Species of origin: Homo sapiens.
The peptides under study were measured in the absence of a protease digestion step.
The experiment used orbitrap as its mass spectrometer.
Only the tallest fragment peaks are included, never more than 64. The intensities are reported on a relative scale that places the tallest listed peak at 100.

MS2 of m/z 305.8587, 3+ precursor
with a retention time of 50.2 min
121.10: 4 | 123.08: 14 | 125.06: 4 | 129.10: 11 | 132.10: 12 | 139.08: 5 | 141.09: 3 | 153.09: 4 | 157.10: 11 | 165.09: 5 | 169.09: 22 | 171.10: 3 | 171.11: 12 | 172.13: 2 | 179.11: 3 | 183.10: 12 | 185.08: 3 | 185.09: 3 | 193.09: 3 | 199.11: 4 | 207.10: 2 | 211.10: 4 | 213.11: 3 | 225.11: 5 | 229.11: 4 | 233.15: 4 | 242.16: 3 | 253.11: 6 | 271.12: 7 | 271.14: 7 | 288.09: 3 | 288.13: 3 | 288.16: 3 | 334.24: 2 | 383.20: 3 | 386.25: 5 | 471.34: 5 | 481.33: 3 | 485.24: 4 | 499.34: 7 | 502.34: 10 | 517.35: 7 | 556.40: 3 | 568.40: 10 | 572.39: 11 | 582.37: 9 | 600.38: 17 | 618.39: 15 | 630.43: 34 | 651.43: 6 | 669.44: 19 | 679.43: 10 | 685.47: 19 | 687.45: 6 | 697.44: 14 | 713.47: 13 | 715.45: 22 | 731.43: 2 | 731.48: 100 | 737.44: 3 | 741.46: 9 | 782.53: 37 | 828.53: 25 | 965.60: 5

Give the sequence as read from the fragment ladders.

Given a precursor m/z of 305.8587 and a charge of 3+, the neutral mass equals 914.554 Da.

y series, C-terminal residue first, counted from water plus a proton (19.018):
y1 132.10: +113.08 = L/I
y2 233.15: +101.05 = T
y4 502.34: +269.19 = a gap that may be L/I + R (this step gives no order)
y5 630.43: +128.09 = K
y6 731.48: +101.05 = T
y7 828.53: +97.05 = P
The gap from the last y ion to the whole peptide (MH+) is 87.03, which corresponds to S

What the steps support is SPTK[269.19]TL; they leave the rest open. L is written for L/I.

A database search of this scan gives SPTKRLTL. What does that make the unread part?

- RL: calculated 269.185, observed 269.19
Peptide mass: 914.555 Da (calculated).

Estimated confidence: 99%
Explained peaks: 132.10 y1 | 157.10 a2 | 185.09 b2 | 199.11 b4-NH3++ | 233.15 y2 | 386.25 TKR internal | 499.34 TKRL internal | 502.34 y4 | 630.43 y5 | 697.44 PTKRLT internal | 713.47 y6-H2O | 731.48 y6 | 828.53 y7